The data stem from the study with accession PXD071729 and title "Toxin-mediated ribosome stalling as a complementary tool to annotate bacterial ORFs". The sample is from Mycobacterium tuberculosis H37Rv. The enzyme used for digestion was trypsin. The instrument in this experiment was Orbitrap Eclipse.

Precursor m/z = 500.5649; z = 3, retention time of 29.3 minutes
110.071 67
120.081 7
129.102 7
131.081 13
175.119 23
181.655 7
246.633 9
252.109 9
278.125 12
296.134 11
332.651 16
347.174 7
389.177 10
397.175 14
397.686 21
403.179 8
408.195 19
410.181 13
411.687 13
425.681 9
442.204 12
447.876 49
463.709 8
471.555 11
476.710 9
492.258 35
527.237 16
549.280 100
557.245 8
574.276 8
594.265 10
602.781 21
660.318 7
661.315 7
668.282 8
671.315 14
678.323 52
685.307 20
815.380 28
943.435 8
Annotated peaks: 175.119 is y1 +R | 492.258 is y4 +PGY | 246.633 is y4++ | 549.280 is y5 +G | 678.323 is y6 +E | 815.380 is y7 +H | 408.195 is y7++ | 943.435 is y8 +Q | 602.781 is y10++ +NF | 671.315 is y11++ +H | 447.876 is y11+++ | 471.555 is y12+++ +A | 296.134 is b3 +SAH | 410.181 is b4 +N | 557.245 is b5 +F | 685.307 is b6 +Q | 411.687 is b7++ +H | 660.318 is y6-H2O | 463.709 is y8-NH3++ | 594.265 is y10-NH3++ | 278.125 is b3-H2O | 668.282 is b6-NH3 | 403.179 is b7-NH3++ | 131.081 is a2 | 252.109 is internal HN | 527.237 is internal HNFQ | 110.071 is Imm-H | 120.081 is Imm-F
Putative peptide: SAHNFQHEGPGYR
Match confidence: 99%
Molecular formula: C65H90N22O20; Theoretical neutral mass: 1498.6702 Da; Explained intensity: 82%; Bonds covered: 10 of 12; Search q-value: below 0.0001; From protein: Uncharacterised methyltransferase Rv1498c (Rv1498c, P9WLW9); Protein positions: 199-211; Protein's organism: Mycobacterium tuberculosis; Residues the ladder does not order: P10-Y12